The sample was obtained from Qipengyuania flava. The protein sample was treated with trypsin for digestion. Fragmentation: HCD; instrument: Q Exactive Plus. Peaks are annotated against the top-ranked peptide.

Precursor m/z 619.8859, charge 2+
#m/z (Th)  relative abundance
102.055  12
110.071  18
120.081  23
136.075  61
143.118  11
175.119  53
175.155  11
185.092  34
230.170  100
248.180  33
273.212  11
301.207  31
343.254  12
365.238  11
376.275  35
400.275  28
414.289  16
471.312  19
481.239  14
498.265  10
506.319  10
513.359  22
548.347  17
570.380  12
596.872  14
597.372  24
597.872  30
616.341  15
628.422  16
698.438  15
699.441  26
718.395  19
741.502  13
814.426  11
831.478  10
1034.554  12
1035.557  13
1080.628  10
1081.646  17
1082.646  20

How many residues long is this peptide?
A total of 9 residues.

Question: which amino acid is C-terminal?
R (arginine).

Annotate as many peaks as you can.
tag ion = 230.170, y1 = 175.119, b1 = 301.207, b4 = 628.422, b2 = 414.289, y4-NH3 = 481.239, b5 = 741.502, Imm-E = 102.055, a1 = 273.212, y4 = 498.265

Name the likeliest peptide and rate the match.
(tmt)-ALLTLPPER (confident, 99%)

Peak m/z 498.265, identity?
The signal at m/z 498.265 corresponds to y4, namely the last 4 residues (PPER), charge 1+.

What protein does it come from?
DNA-directed RNA polymerase sigma-70 factor (sigT, A0A222ES86), residues 115 to 123.